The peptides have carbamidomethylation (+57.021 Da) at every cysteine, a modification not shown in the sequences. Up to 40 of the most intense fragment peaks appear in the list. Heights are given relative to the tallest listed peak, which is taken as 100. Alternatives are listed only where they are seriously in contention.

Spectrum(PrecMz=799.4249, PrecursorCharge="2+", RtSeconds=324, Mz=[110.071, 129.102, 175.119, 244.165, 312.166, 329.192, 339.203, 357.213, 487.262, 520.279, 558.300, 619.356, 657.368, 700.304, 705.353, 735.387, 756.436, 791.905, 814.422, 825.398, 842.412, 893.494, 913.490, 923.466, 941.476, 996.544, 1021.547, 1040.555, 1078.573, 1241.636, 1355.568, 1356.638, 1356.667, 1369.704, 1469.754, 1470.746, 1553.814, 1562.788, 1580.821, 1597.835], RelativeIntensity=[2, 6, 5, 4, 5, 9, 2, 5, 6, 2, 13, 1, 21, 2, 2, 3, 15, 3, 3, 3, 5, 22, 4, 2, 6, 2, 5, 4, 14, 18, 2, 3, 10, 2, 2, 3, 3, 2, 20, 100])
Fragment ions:
| m/z | ion |
|---|---|
| 175.119 | y1 +R |
| 329.192 | y3 +PG |
| 487.262 | y5 +GT |
| 558.300 | y6 +A |
| 657.368 | y7 +V |
| 756.436 | y8 +V |
| 893.494 | y9 +H |
| 1021.547 | y10 +Q |
| 1078.573 | y11 +G |
| 1241.636 | y12 +Y |
| 1356.667 | y13 +D |
| 1469.754 | y14 +L |
| 735.387 | y14++ |
| 357.213 | b3 +KLD |
| 520.279 | b4 +Y |
| 705.353 | b6 +GQ |
| 842.412 | b7 +H |
| 941.476 | b8 +V |
| 1040.555 | b9 +V |
| 312.166 | y3-NH3 |
| 339.203 | b3-H2O |
| 825.398 | b7-NH3 |
| 923.466 | b8-H2O |
| 814.422 | a7 |
| 913.490 | a8 |
| 1597.835 | precursor |
| 110.071 | immonium H |
| 1470.746 | y14 13C |
Interpretation: KLDYGQHVVAGTPGR
Conf.: 99%
PTMs: none; Chemical formula: C70H112N22O21; Error: -1.2 ppm; Matched intensity: 85%; Bonds covered: 12 of 14; Neutral mass: 1596.835 Da

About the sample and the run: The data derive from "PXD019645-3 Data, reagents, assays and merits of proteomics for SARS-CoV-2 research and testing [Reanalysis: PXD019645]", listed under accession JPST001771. Sample conditions: material: cells. The digesting enzyme was trypsin. Analysis was carried out on Orbitrap Fusion Lumos.